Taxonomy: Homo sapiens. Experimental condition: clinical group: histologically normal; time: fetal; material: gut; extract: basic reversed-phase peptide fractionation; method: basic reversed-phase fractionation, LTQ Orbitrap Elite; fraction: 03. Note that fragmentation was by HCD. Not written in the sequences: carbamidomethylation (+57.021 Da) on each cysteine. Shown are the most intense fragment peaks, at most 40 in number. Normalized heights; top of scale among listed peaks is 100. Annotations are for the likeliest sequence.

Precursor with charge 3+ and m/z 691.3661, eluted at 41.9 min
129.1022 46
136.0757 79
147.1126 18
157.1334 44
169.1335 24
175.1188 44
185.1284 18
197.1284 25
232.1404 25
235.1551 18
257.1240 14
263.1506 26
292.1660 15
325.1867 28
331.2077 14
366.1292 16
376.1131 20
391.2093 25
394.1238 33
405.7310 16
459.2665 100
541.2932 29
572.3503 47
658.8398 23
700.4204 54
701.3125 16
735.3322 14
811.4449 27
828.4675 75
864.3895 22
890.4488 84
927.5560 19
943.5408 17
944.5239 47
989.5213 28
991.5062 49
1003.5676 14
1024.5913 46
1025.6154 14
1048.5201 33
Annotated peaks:
- y(1), 175.1188
- y(2), 232.1404
- y(3), 331.2077
- y(5), 459.2665
- y(6), 572.3503
- y(8), 828.4675
- y(10), 1024.5913
- b(2), 185.1284
- y(8)-NH3, 811.4449
- a(2), 157.1334
- int PV-CO, 169.1335
- int PV, 197.1284
- int QQ, 257.1240
- int YK, 292.1660
- int PVQ, 325.1867
- Y immonium, 136.0757
Candidate sequences:
1) ALYKEGEQEPVQQLGAVGR	0.99
Precursor error: +3.2 ppm
Source protein: Immunoglobulin superfamily member 1 (IGSF1, Q8N6C5)
Position in protein: 713-731
Taxon: Homo sapiens